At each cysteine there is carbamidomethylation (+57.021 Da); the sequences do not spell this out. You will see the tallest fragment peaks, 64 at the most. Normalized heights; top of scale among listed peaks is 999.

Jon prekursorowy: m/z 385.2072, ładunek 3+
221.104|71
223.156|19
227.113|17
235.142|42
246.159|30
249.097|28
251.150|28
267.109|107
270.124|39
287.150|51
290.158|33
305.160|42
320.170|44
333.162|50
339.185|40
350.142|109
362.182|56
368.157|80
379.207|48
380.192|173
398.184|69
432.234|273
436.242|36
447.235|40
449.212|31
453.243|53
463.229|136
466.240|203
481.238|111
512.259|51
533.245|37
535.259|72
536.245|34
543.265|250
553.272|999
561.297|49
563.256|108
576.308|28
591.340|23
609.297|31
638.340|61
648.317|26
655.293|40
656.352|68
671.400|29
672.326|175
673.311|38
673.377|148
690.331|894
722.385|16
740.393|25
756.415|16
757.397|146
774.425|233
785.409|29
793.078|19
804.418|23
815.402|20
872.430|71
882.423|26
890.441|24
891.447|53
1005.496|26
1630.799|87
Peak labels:
246.16 → y2
350.14 → int(EHT-H2O)
362.18 → b3-H2O
368.16 → int(EHT)
379.21 → p-H2O+++
380.19 → b3
432.23 → y3
447.24 → y7-H2O++
453.24 → a4
463.23 → b4-H2O
481.24 → b4
512.26 → y8-NH3++
543.27 → y4-NH3
576.31 → b5-H2O
656.35 → y5-NH3
673.38 → y5
722.39 → b6
756.42 → y6-H2O
757.40 → y6-NH3
774.43 → y6
890.44 → b7-H2O
891.45 → b7-NH3
Best match: IEHTLQWAR 0.80 / IEHTIQWAR 0.15

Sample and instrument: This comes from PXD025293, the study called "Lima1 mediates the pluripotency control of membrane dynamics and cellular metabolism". Sample organism: Mus musculus. Sample conditions: treatment: proximity-dependent biotinylation of Lima1 interactors; extract: anti-biotin antibody enrichment of biotinylated peptides. The protein sample was treated with trypsin for digestion. These spectra were measured on timsTOF Pro. Fragments with a clear isotope pattern were recalculated as singly charged ions.